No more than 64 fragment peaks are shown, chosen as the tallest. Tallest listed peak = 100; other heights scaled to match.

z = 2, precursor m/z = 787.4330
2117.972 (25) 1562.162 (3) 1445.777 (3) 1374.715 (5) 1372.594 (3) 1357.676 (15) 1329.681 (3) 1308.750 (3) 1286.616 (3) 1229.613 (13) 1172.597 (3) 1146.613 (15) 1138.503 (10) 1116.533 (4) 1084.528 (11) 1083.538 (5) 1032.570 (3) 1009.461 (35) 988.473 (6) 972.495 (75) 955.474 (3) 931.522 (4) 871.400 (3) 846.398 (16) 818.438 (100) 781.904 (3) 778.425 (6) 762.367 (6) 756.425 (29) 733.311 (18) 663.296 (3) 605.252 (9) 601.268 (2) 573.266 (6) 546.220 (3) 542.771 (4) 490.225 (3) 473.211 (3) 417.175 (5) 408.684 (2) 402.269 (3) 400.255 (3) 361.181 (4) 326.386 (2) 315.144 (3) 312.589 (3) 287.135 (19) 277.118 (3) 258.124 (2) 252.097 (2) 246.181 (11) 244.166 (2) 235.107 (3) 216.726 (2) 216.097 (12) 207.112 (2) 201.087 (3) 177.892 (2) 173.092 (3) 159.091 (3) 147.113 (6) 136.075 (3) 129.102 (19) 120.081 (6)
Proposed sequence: KAEVNTIPGFDGVVK
Match probability: 0.99
Intensity explained: 39%
Bond coverage: 9 of 14
Protein: Propionyl-CoA carboxylase alpha chain, mitochondrial (PCCA, P05165)
Residues: 186-200
Precursor neutral mass: 1572.851 Da
Fragment matches:
m/z 120.08: imm F
m/z 129.10: y_1-H2O
m/z 147.11: y_1
m/z 246.18: y_2
m/z 402.27: y_4
m/z 417.18: int PGFD
m/z 573.27: int PGFDGV
m/z 756.43: b_7
m/z 778.43: p-H2O^2
m/z 818.44: y_8
m/z 931.52: y_9
m/z 1032.57: y_10
m/z 1146.61: y_11
m/z 1172.60: b_11
m/z 1229.61: b_12
m/z 1374.72: y_13

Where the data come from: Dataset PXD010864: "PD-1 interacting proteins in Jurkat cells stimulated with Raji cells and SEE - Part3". The sample was taken from Homo sapiens. Enzymatic digestion was performed using trypsin. Acquired on Orbitrap Fusion Lumos. The software merged each recognised isotope cluster into one peak at charge 1.